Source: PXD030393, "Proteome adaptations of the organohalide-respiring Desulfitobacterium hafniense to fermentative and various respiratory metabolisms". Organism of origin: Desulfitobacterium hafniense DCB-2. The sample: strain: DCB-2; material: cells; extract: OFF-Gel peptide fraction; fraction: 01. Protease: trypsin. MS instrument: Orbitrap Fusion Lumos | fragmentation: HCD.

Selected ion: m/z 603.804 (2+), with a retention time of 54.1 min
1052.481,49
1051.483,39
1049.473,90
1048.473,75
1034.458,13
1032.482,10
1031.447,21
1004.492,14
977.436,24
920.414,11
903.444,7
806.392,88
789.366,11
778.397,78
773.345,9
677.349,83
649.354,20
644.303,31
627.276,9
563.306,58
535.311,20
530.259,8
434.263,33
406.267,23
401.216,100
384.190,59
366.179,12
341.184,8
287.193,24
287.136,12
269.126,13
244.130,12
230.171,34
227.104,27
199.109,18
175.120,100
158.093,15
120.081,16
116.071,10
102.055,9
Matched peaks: 175.120: y1+, 401.216: y3+, 530.259: y4+, 644.303: y5+, 773.345: y6+, 920.414: y7+, 287.193: b1+, 434.263: b2+, 563.306: b3+, 677.349: b4+, 806.392: b5+, 903.444: b6+, 1032.482: b7+, 158.093: y1-NH3+, 287.136: y2-NH3+, 384.190: y3-NH3+, 627.276: y5-NH3+, 789.366: b5-NH3+, 406.267: a2+, 535.311: a3+, 649.354: a4+, 778.397: a5+, 1004.492: a7+, 199.109: internal EP-CO, 227.104: internal EP, 102.055: imm(E), 120.081: imm(F), 230.171: cleaved tag
Best candidate: [+229.1629]-GFENEPQ[+0.9840]R, high
Chemical formula: C49[13C]4H80N13[15N]O18
Calculated mass: 1205.5880 Da
Intensity explained: 72%
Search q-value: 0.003
Measured neutral mass: 1205.593 Da